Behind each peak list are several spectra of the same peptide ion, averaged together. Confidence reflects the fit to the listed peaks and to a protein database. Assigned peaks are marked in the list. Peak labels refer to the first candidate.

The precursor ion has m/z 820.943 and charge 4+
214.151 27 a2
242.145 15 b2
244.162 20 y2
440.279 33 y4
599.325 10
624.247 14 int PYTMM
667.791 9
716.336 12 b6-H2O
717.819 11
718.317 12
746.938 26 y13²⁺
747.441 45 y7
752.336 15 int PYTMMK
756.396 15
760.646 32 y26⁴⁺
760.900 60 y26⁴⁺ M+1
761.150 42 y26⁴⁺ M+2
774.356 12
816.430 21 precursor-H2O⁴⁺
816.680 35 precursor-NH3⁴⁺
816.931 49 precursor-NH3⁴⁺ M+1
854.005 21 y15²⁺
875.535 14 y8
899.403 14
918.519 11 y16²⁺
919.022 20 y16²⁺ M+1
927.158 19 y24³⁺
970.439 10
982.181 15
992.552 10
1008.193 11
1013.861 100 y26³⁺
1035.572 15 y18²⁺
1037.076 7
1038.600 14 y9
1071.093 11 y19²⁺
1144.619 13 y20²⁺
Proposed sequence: QIPYTMMKFASFETIVELIYKHAVPVPK 90%
Explained intensity: 83% | Bonds covered: 13 of 27 | Order taken from the database: Q1-I2, P3-Y4, T5-K8, S11-F12, T14-I15, V16-I19, H22-V24, P25-V26, P27-K28

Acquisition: The sample analysed here came from Zea mays. The fragmentation method was CID.